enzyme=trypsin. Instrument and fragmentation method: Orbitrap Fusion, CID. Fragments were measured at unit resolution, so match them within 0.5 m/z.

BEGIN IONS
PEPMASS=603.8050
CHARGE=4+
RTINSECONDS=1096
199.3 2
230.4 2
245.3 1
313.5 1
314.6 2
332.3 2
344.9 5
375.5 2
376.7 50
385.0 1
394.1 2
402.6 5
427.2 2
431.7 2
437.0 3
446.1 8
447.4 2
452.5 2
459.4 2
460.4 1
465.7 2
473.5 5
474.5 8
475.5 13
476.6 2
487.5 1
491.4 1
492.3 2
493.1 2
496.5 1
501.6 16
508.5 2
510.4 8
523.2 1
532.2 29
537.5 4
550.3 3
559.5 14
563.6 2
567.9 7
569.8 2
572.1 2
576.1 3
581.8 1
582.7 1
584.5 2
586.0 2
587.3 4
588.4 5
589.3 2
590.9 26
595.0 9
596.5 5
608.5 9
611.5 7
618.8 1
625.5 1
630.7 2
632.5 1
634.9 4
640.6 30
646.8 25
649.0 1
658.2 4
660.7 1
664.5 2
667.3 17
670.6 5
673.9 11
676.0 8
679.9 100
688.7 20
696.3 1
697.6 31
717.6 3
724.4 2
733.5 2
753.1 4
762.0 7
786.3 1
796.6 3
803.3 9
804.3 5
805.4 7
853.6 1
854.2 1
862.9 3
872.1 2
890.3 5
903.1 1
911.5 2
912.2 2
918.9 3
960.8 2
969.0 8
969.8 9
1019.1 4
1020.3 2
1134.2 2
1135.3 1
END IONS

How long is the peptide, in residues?
Peptide length = 15 residues.

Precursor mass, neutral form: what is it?
The neutral mass is 2411.191 Da, from (m/z − 1.00728) × 4.

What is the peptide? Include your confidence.
(tmt)-NSQEDSEDSEDK(tmt)DVK(tmt)
Assignment confidence: 99%

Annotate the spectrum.
376.7 -> y1 +K(tmt); 475.5 -> y2 +V; 590.9 -> y3 +D; 474.5 -> y4²⁺ +K(tmt); 532.2 -> y5²⁺ +D; 697.6 -> y8²⁺ +DSE; 559.5 -> b3 +(tmt)-NSQ; 446.1 -> b6²⁺ +EDS; 510.4 -> b7²⁺ +E; 567.9 -> b8²⁺ +D; 611.5 -> b9²⁺ +S; 676.0 -> b10²⁺ +E; 733.5 -> b11²⁺ +D; 912.2 -> b12²⁺ +K(tmt); 969.8 -> b13²⁺ +D; 1019.1 -> b14²⁺ +V; 670.6 -> b4-H2O; 501.6 -> b7-H2O²⁺; 667.3 -> b10-H2O²⁺; 688.7 -> b4 or y8-H2O²⁺; 476.6 -> y2 iso1

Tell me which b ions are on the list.
b3, b6, b7, b8, b9, b10, b11, b12, b13 and b14.

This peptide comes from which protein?
Nuclear ubiquitous casein and cyclin-dependent kinase substrate 1 (NUCKS1, Q9H1E3), residues 53 to 67.

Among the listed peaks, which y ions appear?
y1, y2, y3, y4, y5 and y8.